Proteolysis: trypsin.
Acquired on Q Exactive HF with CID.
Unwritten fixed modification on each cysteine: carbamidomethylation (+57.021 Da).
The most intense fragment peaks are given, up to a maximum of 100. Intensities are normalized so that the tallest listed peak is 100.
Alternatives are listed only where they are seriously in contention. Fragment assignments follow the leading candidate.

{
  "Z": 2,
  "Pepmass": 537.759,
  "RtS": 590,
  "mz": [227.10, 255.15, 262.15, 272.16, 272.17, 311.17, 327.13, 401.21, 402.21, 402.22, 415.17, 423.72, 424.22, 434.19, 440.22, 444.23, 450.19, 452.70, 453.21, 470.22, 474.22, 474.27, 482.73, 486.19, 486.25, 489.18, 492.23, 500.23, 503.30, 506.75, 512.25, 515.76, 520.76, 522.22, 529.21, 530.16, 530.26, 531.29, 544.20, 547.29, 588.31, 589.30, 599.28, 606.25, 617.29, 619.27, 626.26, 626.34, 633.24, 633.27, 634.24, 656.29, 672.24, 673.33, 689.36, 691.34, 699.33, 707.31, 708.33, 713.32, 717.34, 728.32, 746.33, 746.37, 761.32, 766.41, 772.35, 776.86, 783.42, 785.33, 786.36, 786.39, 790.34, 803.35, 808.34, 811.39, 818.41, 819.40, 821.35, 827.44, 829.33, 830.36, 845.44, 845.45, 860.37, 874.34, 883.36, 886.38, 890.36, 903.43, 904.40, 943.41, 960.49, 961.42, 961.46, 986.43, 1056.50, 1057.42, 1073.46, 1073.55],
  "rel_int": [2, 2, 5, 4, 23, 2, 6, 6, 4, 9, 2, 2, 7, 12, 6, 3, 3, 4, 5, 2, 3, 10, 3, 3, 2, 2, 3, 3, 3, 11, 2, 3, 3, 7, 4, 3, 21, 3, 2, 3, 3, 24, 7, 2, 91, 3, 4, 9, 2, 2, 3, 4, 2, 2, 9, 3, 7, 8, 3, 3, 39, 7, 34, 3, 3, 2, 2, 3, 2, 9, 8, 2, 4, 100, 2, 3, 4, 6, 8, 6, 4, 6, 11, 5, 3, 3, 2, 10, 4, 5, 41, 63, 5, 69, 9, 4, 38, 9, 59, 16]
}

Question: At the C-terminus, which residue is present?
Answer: Arginine, i.e. R.

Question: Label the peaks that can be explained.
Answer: 272.17 y2 +PR | 401.21 y3 +E | 530.26 y4 +E | 617.29 y5 +S | 746.33 y6 +E | 904.40 y8 +TG | 452.70 y8²⁺ | 961.42 y9 +G | 272.16 b3 +LGT | 255.15 y2-NH3 | 512.25 y4-H2O | 599.28 y5-H2O | 728.32 y6-H2O | 886.38 y8-H2O | 943.41 y9-H2O | 311.17 b4-H2O | 440.22 b5-H2O | 656.29 b7-H2O | 785.33 b8-H2O | 227.10 internal EP

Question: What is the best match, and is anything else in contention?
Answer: LGTGESEEPR
Estimated probability: 99%